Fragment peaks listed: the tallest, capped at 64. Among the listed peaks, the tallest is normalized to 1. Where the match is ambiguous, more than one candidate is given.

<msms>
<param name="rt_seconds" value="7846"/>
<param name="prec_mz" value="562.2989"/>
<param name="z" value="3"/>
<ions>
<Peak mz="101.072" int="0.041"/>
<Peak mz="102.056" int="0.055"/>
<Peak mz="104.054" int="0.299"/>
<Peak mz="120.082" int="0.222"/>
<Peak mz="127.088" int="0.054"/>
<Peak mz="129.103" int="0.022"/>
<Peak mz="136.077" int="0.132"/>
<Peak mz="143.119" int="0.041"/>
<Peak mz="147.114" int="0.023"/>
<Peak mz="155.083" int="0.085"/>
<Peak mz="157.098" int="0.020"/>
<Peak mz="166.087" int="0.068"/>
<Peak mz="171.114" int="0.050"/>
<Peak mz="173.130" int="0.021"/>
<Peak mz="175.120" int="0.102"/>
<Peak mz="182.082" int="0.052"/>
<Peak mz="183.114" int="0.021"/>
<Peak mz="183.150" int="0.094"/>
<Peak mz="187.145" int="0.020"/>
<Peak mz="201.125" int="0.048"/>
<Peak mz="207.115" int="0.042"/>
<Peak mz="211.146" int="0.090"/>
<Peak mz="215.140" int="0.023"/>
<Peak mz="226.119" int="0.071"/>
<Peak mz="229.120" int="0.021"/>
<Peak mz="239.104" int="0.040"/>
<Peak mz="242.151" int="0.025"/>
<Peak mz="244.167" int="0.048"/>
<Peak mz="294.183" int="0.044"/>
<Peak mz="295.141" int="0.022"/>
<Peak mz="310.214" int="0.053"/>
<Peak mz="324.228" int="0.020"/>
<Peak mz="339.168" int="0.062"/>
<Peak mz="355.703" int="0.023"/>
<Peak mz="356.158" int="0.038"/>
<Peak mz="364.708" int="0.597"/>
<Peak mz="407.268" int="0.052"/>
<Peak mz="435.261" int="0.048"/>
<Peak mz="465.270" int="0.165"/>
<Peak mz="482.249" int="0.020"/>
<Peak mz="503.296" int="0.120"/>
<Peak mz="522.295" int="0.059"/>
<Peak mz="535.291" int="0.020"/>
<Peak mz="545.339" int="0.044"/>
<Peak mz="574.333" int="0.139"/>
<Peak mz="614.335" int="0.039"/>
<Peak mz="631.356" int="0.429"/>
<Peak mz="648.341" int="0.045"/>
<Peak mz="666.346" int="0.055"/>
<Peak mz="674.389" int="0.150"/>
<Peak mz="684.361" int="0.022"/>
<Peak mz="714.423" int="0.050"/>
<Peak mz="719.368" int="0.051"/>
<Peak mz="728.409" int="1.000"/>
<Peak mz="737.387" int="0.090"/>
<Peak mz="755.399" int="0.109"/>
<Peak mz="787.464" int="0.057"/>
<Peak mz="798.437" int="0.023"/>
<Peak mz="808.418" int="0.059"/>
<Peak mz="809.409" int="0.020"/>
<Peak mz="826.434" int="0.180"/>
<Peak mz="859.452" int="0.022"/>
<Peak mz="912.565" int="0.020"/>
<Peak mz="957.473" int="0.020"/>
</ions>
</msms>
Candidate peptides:
1. EPLLSGSAAMPGASLQR | confident, 99%
Modified residues: none; Chemical formula: C71H121N21O24S; Calculated monoisotopic mass: 1683.8614 Da; Precursor mass error: +8.0 ppm; Intensity explained: 70%; Protein: Beta-1,4-galactosyltransferase 1 (B4GALT1, P15291); Protein positions: 5-21; Species: Homo sapiens; Measured neutral mass: 1683.875 Da
Fragment assignments: y7 = 728.409, y7 2+ = 364.708, y6 = 631.356, imm M = 104.054, b9 = 826.434, y5 = 574.333, y4 = 503.296, b8 = 755.399, y1 = 175.120, internal-PL-CO = 183.150, internal-PL = 211.146, b8-H2O = 737.387, internal-PG = 155.083, internal-PGA = 226.119, b9-H2O = 808.418, b5-H2O = 522.295, a1 = 102.056, b7-H2O = 666.346, internal-PG-CO = 127.088, b4-H2O = 435.261, internal-LS = 201.125, imm Q = 101.072, y6-NH3 = 614.335, internal-LQ = 242.151, a9 = 798.437, y7-H2O 2+ = 355.703, y8 = 859.452, b7 = 684.361, internal-LS-H2O = 183.114, internal-LS-CO = 173.130, b10 = 957.473, internal-PLL = 324.228

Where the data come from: Species: Homo sapiens. Sample conditions: method: Q Exactive, LC-MS/MS. The peptides result from digestion with trypsin. Fragmentation | HCD.